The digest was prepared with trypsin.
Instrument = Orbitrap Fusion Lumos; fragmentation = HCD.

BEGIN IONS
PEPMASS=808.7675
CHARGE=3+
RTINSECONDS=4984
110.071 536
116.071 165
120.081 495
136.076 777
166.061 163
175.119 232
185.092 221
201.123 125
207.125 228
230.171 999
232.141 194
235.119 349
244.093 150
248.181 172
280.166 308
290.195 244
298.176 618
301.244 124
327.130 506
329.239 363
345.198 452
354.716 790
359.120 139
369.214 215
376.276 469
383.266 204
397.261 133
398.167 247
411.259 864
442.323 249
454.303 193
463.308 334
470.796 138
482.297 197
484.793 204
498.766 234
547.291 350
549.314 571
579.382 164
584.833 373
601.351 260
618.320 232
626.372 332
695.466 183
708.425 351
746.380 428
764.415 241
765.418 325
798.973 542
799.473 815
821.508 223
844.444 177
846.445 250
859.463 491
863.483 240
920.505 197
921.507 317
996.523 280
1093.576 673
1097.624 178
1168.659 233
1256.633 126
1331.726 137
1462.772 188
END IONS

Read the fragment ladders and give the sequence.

The 3+ precursor ion, m/z 808.7675, has neutral mass 2423.281 Da.

y series, read from the C-terminus, beginning at water plus a proton (19.018):
y1 175.119: +156.101 = R
y2 232.141: +57.022 = G
y? 618.320: +386.179 = an open gap
y? 746.380: +128.060 = Q
y? 859.463: +113.083 = L/I
y? 996.523: +137.060 = H
y? 1093.576: +97.053 = P
y? 1256.633: +163.057 = Y
Last y ion to MH+: 1167.65 = an open gap

The b series goes from the N-terminus, and its starting value is a proton (1.007):
b1 329.239: +328.232 = V with the terminal +229.16
b2 442.323: +113.084 = L/I
b3 579.382: +137.059 = H
b4 708.425: +129.043 = E
b5 821.508: +113.083 = L/I
b7 1097.624: +276.116 = maybe E + F; order not shown
b8 1168.659: +71.035 = A
b9 1331.726: +163.067 = Y

That gives [+229.1629]-VLHEL(276.116 Da)AYPHLQ(386.179 Da)GR; these steps do not settle the rest. Read L as L or I.

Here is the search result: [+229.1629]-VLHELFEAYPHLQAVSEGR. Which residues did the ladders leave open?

FE accounts for the 276.116 gap (calc. 276.111).
AVSE accounts for the 386.179 gap (calc. 386.180).
Whole peptide: calculated 2423.280 Da, measured 2423.281.

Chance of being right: 0.99
Peak labels: 230.17 -> whole tag | 411.26 -> b5 2+ | 354.72 -> b4 2+ | 136.08 -> immonium Y | 1093.58 -> y10 | 549.31 -> b7 2+ | 110.07 -> immonium H | 120.08 -> immonium F | 859.46 -> y8 | 746.38 -> y7 | 584.83 -> b8 2+ | 329.24 -> b1 | 708.43 -> b4 | 235.12 -> internal-PH | 996.52 -> y9 | 442.32 -> b2 | 290.20 -> b3 2+ | 498.77 -> y9 2+ | 1168.66 -> b8 | 175.12 -> y1 | 618.32 -> y6 | 207.13 -> internal-PH-CO | 821.51 -> b5 | 484.79 -> b6 2+ | 232.14 -> y2 | 1097.62 -> b7 | 579.38 -> b3 | 1331.73 -> b9 | 1256.63 -> y11 | 301.24 -> a1